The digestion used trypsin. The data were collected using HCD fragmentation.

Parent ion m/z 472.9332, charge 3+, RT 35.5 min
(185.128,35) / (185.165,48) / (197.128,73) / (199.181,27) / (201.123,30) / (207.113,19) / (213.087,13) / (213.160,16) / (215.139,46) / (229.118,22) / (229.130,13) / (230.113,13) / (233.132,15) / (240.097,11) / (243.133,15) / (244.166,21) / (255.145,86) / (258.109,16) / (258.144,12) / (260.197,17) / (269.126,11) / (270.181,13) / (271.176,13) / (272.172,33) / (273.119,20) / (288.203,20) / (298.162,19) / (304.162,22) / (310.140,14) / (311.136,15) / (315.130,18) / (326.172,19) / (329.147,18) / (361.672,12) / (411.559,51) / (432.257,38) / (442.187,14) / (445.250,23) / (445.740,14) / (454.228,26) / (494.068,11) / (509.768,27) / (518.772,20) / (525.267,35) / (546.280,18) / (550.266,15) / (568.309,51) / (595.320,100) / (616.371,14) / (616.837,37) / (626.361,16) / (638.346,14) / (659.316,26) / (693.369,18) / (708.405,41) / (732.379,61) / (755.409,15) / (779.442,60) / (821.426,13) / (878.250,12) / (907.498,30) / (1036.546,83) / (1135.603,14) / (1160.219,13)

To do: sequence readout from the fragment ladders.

The precursor ion (m/z 472.9332, charge 3+) has a neutral mass of 1415.778 Da.

y ions, from the C-terminus, starting at water plus a proton (19.018):
y2 304.162: +285.144 = a gap, perhaps E + R, or V + W
y3 432.257: +128.095 = K
y4 595.320: +163.063 = Y
y5 708.405: +113.085 = L/I
y6 779.442: +71.037 = A
y7 907.498: +128.056 = Q
y8 1036.546: +129.048 = E
y9 1135.603: +99.057 = V
Step from the final y ion to the whole peptide (MH+): 281.18 = an unassigned stretch

b ladder from the N-terminus, baseline proton = 1.007:
b2 185.128: +184.121 = a gap, perhaps A + L/I
b? 638.346: +453.218 = an unassigned stretch

The complement of y 1135.603 lies 97.06 from b 185.128: P

These steps get as far as <184.121>PVEQALYK<285.144>, leaving the gaps open. L is written for L/I.

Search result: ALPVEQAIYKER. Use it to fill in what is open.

Gap 184.121 -> AL (184.121)
Gap 285.144 -> ER (285.144)
Whole peptide: calculated 1415.777 Da, measured 1415.778.

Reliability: 99%
Peak labels: 185.128 (b2), 298.162 (y4++), 304.162 (y2), 311.136 (int. EQA-H2O), 326.172 (int. PVE), 329.147 (int. EQA), 411.559 (y10+++), 432.257 (y3), 445.250 (y7-H2O++), 445.740 (y7-NH3++), 454.228 (int. PVEQ), 509.768 (y8-H2O++), 518.772 (y8++), 525.267 (int. PVEQA), 568.309 (y9++), 595.320 (y4), 616.837 (y10++), 638.346 (b6), 708.405 (y5), 779.442 (y6), 907.498 (y7), 1036.546 (y8), 1135.603 (y9)